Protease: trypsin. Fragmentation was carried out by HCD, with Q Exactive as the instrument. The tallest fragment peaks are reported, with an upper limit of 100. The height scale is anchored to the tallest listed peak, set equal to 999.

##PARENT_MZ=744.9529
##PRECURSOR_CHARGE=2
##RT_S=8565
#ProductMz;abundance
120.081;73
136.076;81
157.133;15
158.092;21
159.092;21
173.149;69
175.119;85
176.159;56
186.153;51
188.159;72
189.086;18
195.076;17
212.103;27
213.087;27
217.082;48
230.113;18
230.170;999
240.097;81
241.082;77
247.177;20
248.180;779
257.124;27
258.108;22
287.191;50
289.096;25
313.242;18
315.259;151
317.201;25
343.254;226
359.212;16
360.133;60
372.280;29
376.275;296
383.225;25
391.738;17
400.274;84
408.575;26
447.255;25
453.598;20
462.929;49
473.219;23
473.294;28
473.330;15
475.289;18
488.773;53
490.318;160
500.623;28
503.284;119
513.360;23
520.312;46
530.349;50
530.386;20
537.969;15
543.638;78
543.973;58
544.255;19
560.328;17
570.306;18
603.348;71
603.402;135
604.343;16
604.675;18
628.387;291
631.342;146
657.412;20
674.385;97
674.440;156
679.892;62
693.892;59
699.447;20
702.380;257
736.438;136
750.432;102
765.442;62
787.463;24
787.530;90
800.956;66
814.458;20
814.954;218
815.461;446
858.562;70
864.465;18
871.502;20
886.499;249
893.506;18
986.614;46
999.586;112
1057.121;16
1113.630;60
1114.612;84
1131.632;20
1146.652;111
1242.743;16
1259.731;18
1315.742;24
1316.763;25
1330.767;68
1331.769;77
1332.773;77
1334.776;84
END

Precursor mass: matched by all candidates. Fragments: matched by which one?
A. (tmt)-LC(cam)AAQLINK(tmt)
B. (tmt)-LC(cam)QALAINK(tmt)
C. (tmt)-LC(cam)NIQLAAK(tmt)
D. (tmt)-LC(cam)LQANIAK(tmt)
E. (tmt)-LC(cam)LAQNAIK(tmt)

B; (tmt)-LC(cam)QALAINK(tmt). Count the b and y ions that match: 10 for A, 16 for B, 6 for C, 8 for D and 8 for E.

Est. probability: 99%
Fragment annotation: y_1 +K(tmt) = 376.28; y_2 +N = 490.32; y_3 +I = 603.40; y_4 +A = 674.44; y_5 +L = 787.53; y_6 +A = 858.56; y_7 +Q = 986.61; y_8 +C(cam) = 1146.65; b_1 +(tmt)-L = 343.25; b_2 +C(cam) = 503.28; b_3 +Q = 631.34; b_4 +A = 702.38; b_5 +L = 815.46; b_6 +A = 886.50; b_7 +I = 999.59; b_8 +N = 1113.63; y_2-NH3 = 473.29; y_4-NH3 = 657.41; a_1 = 315.26; a_2 = 475.29; a_3 = 603.35; a_4 = 674.39; a_5 = 787.46; prec-NH3²⁺ = 736.44; internal C(cam)QA = 360.13; internal C(cam)QAL = 473.22; tag ion = 230.17